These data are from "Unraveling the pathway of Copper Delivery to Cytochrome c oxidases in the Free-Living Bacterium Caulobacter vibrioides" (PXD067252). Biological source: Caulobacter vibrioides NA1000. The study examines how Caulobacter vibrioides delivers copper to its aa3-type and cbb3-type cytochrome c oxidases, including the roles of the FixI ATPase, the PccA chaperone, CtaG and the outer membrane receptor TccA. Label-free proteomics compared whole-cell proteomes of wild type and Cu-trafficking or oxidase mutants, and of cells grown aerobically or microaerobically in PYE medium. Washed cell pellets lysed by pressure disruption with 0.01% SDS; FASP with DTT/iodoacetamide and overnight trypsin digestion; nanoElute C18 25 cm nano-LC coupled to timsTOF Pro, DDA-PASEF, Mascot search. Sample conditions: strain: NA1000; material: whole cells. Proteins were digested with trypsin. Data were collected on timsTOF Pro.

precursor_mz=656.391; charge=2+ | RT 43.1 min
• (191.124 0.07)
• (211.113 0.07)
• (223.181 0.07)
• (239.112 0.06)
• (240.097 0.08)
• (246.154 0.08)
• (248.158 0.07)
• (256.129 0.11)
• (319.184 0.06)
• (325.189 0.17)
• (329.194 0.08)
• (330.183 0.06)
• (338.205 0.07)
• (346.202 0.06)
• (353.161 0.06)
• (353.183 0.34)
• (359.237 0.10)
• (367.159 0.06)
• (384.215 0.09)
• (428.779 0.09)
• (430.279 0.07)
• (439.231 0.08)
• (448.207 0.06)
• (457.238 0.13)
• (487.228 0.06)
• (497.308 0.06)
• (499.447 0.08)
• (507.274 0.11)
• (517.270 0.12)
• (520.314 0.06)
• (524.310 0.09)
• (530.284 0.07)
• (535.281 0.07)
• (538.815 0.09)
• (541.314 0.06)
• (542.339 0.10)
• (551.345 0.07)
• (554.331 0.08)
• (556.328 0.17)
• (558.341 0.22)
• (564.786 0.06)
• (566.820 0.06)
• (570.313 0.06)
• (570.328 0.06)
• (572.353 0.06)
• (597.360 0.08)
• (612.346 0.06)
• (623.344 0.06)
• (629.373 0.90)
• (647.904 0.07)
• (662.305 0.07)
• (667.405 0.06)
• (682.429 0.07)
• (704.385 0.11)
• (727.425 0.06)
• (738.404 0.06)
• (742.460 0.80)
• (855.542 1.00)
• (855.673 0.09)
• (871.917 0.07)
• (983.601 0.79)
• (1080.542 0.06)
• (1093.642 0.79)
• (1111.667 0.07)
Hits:
  TVQQLLAQALAR [99%]
Modifications: none | Chemical formula: C57H102N18O17 | Calculated mass: 1310.7670 Da | Intensity explained: 50% | Bond coverage: 9 of 11 | Organism: Caulobacter vibrioides | Order taken from the database: T1-V2, A11-R12
Marked peaks: y8 (855.542), y6 (629.373), y7 (742.460), y9 (983.601), y5 (558.341), y10++ (556.328), b4 (457.238), y3 (359.237), y2 (246.154), b4-H2O (439.231), y11-NH3++ (597.360), y4 (430.279), y10 (1111.667), y5-NH3 (541.314), b5 (570.328), y6-NH3 (612.346)